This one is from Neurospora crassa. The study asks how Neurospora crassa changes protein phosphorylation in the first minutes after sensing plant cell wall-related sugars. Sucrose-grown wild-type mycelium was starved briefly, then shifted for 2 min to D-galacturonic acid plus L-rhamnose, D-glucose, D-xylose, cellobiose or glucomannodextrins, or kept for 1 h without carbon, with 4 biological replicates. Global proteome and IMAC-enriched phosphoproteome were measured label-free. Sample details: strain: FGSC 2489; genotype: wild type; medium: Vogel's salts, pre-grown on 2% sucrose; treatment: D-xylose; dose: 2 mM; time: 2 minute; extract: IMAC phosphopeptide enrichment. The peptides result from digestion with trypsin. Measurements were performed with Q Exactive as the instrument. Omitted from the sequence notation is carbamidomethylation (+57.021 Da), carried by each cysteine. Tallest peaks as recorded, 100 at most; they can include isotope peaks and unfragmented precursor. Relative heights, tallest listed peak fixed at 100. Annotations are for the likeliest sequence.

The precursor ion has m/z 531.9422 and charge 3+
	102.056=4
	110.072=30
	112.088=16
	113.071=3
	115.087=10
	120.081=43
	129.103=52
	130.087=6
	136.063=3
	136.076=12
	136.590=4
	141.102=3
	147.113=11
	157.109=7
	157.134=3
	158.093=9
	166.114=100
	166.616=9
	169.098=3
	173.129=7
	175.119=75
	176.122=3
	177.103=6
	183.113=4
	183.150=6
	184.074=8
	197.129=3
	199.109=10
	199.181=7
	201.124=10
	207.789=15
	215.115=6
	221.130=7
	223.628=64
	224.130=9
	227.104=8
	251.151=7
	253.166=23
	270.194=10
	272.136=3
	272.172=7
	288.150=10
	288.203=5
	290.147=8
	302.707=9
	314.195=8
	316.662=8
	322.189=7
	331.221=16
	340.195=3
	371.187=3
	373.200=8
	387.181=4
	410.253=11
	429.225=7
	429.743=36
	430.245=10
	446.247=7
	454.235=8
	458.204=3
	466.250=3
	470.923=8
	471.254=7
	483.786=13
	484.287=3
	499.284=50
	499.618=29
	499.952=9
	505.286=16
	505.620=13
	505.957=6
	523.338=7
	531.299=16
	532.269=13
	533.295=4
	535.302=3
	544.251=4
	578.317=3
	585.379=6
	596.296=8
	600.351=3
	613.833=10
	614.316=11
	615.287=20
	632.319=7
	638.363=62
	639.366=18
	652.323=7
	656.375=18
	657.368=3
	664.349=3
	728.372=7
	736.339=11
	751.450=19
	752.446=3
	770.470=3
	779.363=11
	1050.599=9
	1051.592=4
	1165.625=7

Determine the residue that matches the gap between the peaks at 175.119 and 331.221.
The interval measures 156.102 and matches arginine (R), residue mass 156.101.

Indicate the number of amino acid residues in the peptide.
Its length is 13 residues.

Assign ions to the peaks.
mz,ion
175.119,y1
331.221,y2
166.114,y2 2+
446.247,y3
223.628,y3 2+
632.319,y5
316.662,y5 2+
373.200,y6 2+
429.743,y7 2+
270.194,b2
736.339,b6
157.109,y1-H2O
158.093,y1-NH3
314.195,y2-NH3
429.225,y3-NH3
215.115,y3-NH3 2+
544.251,y4-NH3
272.136,y4-H2O 2+
615.287,y5-NH3
728.372,y6-NH3
578.317,y10-H3PO4 2+
613.833,y11-H3PO4 2+
253.166,b2-NH3
410.253,b4-H3PO4
523.338,b5-H3PO4
638.363,b6-H3PO4
751.450,b7-H3PO4
1050.599,b10-H3PO4
1165.625,b11-H3PO4
499.284,parent-H3PO4 3+
458.204,internal-ADDR
112.088,R-NH3 immonium
166.616,y2 2+ 13C
176.122,y1 13C
224.130,y3 2+ 13C
430.245,y7 2+ 13C
499.618,parent-H3PO4 3+ 13C
499.952,parent-H3PO4 3+ 13C2
639.366,b6-H3PO4 13C

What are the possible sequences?
LRAS[+79.9663]LDIIADDRR (prob. 99%)

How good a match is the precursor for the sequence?
The error is +0.8 ppm relative to the theoretical m/z of 531.9418.

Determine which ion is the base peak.
The peak at m/z 166.114 comes from y2 2+, that is, the last 2 residues (RR), charge 2+.

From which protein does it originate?
Ubiquitin ligase complex F-box protein GRR1 (hpth-1, Q7RVX0), residues 3 to 15.